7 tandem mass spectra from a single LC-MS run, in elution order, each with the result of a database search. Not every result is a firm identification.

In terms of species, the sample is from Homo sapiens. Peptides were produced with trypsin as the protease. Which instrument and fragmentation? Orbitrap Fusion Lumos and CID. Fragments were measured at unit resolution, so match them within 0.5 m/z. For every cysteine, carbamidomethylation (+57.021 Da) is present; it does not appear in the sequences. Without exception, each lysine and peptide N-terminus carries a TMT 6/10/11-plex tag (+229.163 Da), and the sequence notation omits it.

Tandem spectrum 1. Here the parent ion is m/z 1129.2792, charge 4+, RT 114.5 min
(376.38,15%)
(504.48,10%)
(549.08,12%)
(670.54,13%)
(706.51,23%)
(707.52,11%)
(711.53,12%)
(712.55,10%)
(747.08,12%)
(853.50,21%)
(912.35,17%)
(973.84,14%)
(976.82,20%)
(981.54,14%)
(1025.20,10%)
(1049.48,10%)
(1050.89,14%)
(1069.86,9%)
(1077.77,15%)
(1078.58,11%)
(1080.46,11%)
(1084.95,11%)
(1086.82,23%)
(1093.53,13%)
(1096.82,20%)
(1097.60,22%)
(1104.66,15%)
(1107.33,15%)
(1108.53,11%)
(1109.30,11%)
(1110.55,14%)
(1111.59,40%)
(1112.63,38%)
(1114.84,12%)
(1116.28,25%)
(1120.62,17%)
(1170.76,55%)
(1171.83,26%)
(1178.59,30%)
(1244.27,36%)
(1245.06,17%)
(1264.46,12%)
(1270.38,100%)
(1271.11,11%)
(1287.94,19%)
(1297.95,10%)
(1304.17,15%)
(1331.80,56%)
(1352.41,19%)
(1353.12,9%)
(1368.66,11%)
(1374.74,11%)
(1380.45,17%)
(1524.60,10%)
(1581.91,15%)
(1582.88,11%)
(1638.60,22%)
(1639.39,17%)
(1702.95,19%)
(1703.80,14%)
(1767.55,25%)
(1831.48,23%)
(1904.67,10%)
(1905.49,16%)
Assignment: EREPEPEPVEAN[+0.9840]SEESDSVFSENTEDLQEQFTTQK
How sure: 0.70
Could also be: EREPEPEPVEANSEESDSVFSEN[+0.9840]TEDLQEQFTTQK (0.10)
Species: Homo sapiens
Fragment annotation for the first candidate: 376.38 (y1), 504.48 (y2), 549.08 (b7^2), 706.51 (y4), 707.52 (y4+i), 711.53 (b10^2), 747.08 (b11^2), 853.50 (y5), 981.54 (y6), 1110.55 (y7), 1170.76 (b19^2), 1244.27 (b20^2), 1287.94 (b21^2), 1524.60 (b25^2), 1638.60 (b27^2), 1702.95 (b28^2), 1767.55 (b29^2), 1831.48 (b30^2)

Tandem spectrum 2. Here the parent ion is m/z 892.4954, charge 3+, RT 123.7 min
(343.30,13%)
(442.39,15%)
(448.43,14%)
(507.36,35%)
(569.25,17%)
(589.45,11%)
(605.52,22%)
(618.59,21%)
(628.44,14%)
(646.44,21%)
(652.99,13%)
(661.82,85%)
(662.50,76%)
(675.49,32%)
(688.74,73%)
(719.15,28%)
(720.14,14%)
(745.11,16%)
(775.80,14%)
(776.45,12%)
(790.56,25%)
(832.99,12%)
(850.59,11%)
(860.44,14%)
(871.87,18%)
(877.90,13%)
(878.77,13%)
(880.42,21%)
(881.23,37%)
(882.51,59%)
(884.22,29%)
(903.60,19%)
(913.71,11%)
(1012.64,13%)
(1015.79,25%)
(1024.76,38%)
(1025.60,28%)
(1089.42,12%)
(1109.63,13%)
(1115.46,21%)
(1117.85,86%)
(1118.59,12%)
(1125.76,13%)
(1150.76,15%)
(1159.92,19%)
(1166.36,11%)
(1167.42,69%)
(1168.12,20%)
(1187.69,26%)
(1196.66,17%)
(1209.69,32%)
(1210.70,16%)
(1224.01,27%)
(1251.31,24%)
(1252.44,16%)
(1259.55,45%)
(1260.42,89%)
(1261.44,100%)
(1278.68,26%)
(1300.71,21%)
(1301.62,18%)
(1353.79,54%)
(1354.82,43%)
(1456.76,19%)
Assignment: LVGQGASAVLLDLPNSGGEAQAK plus a sodium ion in place of a proton (+21.982 Da), site not determined
How sure: 0.90
Species: Homo sapiens
Fragment annotation: 343.30 (b1), 442.39 (b2), 605.52 (y10^2), 628.44 (y4-18), 646.44 (y4), 661.82 (y11^2), 775.80 (y13^2), 913.71 (b8), 1012.64 (b9), 1015.79 (b19^2), 1024.76 (y19^2), 1089.42 (y20^2), 1115.46 (b21^2), 1117.85 (y21^2), 1125.76 (b10), 1150.76 (b22^2), 1167.42 (y22^2), 1209.69 (y10), 1210.70 (y10+i), 1353.79 (b12), 1354.82 (b12+i)

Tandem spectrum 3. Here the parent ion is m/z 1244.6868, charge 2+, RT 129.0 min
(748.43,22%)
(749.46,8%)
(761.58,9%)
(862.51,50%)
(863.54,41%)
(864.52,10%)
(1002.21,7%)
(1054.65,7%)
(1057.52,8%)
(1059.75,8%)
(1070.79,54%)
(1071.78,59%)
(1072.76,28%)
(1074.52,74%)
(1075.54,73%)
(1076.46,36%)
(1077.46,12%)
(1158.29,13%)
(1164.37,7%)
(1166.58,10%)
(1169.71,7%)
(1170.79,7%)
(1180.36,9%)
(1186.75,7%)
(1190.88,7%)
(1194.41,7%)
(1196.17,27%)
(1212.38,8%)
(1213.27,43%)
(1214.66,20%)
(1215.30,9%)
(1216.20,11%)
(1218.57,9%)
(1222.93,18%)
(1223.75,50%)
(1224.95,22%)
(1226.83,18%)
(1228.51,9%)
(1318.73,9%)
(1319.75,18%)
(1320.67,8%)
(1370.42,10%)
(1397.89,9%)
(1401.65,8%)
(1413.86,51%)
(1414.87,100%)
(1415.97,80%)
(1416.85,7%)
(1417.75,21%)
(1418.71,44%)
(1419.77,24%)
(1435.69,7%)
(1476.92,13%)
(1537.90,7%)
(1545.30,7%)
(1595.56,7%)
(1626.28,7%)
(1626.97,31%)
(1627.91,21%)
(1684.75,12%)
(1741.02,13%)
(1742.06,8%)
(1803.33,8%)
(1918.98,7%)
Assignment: NFGAENPDPFVPVLNTAVK via the M+1 peak
How sure: 0.80
Fragment annotation: 748.43 (b5), 749.46 (b5+i), 761.58 (y5), 862.51 (b6), 1057.52 (b8-17), 1070.79 (y8), 1074.52 (b8), 1169.71 (y9), 1318.73 (b10), 1413.86 (y11), 1417.75 (b11)

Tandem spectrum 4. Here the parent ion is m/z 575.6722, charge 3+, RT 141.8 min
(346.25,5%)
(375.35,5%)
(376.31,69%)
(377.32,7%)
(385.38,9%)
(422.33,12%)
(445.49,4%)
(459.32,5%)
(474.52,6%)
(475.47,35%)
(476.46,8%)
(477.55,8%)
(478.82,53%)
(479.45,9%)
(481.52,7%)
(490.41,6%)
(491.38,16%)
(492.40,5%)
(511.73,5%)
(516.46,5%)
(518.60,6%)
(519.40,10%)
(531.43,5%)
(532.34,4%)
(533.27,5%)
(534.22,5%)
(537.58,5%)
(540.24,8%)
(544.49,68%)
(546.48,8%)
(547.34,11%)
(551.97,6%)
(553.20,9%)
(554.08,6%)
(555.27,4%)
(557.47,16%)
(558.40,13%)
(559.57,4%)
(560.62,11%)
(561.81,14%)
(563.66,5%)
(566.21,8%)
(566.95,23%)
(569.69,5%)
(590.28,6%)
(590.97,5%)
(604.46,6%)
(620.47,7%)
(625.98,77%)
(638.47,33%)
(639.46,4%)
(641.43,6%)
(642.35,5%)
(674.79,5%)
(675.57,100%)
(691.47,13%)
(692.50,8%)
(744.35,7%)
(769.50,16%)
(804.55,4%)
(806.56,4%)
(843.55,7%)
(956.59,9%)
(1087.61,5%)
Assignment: N[+0.9840]GITNLLMYVK
How sure: 0.65
Could also be: NGITN[+0.9840]LLMYVK (0.25)
Species: Homo sapiens
Fragment annotation for the first candidate: 376.31 (y1), 377.32 (y1+i), 385.38 (y4^2), 422.33 (b6^2), 475.47 (y2), 476.46 (y2+i), 478.82 (b7^2), 544.49 (b8^2), 620.47 (y3-18), 625.98 (b9^2), 638.47 (y3), 639.46 (y3+i), 675.57 (b10^2), 769.50 (y4), 843.55 (b6), 956.59 (b7), 1087.61 (b8)

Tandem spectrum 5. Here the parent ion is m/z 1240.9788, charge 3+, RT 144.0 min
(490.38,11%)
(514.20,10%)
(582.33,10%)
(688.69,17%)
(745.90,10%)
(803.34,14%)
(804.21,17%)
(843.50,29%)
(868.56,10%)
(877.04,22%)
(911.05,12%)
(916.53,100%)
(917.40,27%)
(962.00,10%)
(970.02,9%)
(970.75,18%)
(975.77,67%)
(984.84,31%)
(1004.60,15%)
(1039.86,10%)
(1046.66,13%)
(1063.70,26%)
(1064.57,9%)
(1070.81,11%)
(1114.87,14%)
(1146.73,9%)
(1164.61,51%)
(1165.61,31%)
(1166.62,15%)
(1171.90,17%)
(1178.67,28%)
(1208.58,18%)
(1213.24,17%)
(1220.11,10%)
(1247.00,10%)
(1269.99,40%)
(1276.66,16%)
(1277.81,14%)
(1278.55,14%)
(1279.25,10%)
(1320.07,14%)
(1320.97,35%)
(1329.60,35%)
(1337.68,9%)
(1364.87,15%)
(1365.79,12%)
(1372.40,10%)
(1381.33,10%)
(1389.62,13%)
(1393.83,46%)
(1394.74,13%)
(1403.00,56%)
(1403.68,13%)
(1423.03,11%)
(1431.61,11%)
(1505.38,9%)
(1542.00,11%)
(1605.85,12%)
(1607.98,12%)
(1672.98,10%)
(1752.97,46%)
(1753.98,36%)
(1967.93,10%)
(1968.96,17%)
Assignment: FNVLHWHIVDDQSFPYQSITFPELSNK via the M+1 peak
How sure: 0.99
Share of listed intensity explained: 62%
Species: Homo sapiens
Fragment annotation: 490.38 (y2), 582.33 (b7^2), 688.69 (b9^2), 745.90 (b10^2), 803.34 (b11^2), 877.04 (y13^2), 911.05 (b13^2), 916.53 (y6), 917.40 (y6+i), 975.77 (b14-18^2), 984.84 (b14^2), 1046.66 (y7-17), 1063.70 (y7), 1064.57 (y7+i), 1146.73 (y8-18 or b7-17), 1164.61 (y8), 1165.61 (y8+i), 1178.67 (b17^2), 1213.24 (b18-18^2), 1276.66 (b8), 1329.60 (b20^2), 1364.87 (y10), 1365.79 (y10+i), 1393.83 (b21-18^2), 1403.00 (b21^2), 1605.85 (b11), 1672.98 (b26^2), 1752.97 (y13), 1753.98 (y13+i), 1967.93 (b14)

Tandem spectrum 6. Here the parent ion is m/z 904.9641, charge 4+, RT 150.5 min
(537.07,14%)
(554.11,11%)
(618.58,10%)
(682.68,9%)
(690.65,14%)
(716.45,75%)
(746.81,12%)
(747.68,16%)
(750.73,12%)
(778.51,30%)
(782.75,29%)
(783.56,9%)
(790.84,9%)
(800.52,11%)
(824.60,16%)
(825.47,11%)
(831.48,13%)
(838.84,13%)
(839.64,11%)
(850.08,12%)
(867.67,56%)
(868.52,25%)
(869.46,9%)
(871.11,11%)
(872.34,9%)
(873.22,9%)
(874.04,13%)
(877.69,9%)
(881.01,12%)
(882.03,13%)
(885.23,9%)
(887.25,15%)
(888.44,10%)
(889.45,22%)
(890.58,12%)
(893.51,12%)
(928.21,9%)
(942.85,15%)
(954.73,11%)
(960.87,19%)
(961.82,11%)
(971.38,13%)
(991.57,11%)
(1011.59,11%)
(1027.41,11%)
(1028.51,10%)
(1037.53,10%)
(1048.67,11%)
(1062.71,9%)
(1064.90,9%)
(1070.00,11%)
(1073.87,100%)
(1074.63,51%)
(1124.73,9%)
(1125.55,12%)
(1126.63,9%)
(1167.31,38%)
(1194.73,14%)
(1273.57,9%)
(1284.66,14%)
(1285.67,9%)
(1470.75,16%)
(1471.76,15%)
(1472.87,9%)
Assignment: LLFSAESFCWPEWGLAEQYPEVGTGKR via the M+1 peak
How sure: 0.98
Share of listed intensity explained: 38%
Species: Homo sapiens
Fragment annotation: 537.07 (y8^2), 618.58 (y9^2), 682.68 (y10^2), 690.65 (y4 or b4), 716.45 (y17^3), 747.68 (y5), 778.51 (y18^3), 782.75 (y12^2), 867.67 (y14^2), 960.87 (y15^2), 1027.41 (b15^2), 1062.71 (b16^2), 1073.87 (y17^2), 1124.73 (b8)

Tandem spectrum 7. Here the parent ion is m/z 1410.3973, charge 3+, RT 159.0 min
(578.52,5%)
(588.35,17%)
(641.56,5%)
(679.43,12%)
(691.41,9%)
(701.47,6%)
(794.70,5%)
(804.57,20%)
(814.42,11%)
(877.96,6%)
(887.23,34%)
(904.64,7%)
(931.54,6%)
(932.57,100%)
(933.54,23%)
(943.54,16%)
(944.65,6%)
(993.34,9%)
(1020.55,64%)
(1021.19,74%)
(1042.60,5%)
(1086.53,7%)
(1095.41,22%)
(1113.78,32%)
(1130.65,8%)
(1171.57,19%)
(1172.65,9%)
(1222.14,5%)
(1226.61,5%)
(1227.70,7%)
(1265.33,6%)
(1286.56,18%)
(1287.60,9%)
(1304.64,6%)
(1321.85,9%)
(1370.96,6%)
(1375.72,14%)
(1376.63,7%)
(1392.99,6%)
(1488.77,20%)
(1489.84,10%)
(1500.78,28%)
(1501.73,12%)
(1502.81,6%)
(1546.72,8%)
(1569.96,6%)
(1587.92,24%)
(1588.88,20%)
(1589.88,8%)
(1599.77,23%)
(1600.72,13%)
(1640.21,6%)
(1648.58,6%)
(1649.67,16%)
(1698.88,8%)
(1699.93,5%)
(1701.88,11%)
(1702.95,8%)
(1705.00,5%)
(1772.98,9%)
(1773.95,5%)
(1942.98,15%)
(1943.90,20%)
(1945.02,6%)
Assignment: STCLLQPTSSALVNATEWPPFVVTLDEVELIHFER via the M+1 peak
How sure: 0.85
Could also be: STCLLQPTSSALVN[+0.9840]ATEWPPFVVTLDEVELIHFER (0.15)
Share of listed intensity explained: 76%
Species: Homo sapiens
Fragment annotation for the first candidate: 578.52 (b3), 588.35 (y4), 691.41 (b4), 701.47 (y5), 804.57 (b5), 814.42 (y6), 887.23 (b15^2), 932.57 (b6), 933.54 (b6+i), 943.54 (y7), 944.65 (y7+i), 993.34 (b17-18^2), 1020.55 (y17^2), 1042.60 (y8), 1095.41 (b18^2), 1113.78 (y18^2), 1130.65 (b8), 1171.57 (y9), 1172.65 (y9+i), 1286.56 (y10), 1287.60 (y10+i), 1304.64 (b10), 1370.96 (y23^2), 1375.72 (b11), 1376.63 (b11+i), 1488.77 (b12), 1489.84 (b12+i), 1500.78 (y12), 1501.73 (y12+i), 1569.96 (b13-18), 1587.92 (b13), 1588.88 (b13+i), 1599.77 (y13), 1600.72 (y13+i), 1698.88 (y14), 1699.93 (y14+i), 1701.88 (b14), 1702.95 (b14+i), 1772.98 (b15), 1773.95 (b15+i), 1942.98 (y16), 1943.90 (y16+i)